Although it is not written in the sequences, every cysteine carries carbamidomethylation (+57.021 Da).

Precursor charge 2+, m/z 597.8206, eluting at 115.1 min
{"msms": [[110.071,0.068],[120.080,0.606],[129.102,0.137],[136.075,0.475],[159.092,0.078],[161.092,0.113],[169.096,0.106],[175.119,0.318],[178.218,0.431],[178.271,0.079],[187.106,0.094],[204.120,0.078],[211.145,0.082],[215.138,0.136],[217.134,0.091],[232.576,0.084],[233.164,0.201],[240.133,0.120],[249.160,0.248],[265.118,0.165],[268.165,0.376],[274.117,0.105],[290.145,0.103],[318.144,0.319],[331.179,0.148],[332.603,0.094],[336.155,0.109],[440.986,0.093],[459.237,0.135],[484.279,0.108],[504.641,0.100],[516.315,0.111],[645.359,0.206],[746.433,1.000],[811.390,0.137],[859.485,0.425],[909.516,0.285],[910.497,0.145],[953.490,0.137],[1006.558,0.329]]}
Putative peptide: TSFLTELIDR 99%
Modified residues: none; Elemental formula: C53H87N13O18; Error: -2.1 ppm; Explained intensity: 32%; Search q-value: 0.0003; Protein: Serine/threonine-protein kinase 25 (STK25, O00506); Protein positions: 277-286; Protein's organism: Homo sapiens; Neutral mass: 1193.627 Da
Annotated peaks:
y_1 +R: 175.119
y_2 +D: 290.145
y_4 +LI: 516.315
y_5 +E: 645.359
y_7 +LT: 859.485
y_8 +F: 1006.558
b_3 +TSF: 336.155
b_3-H2O: 318.144
a_2: 161.092
immonium F: 120.080

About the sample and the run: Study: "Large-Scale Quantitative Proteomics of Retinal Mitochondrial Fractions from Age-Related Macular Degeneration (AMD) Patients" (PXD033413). Sample origin: Homo sapiens. The sample: material: retinal pigment epithelium, organelle-enriched fraction; clinical group: early AMD (Minnesota Grading System stage 2). Enzyme: trypsin. Data acquired on Orbitrap Fusion Lumos.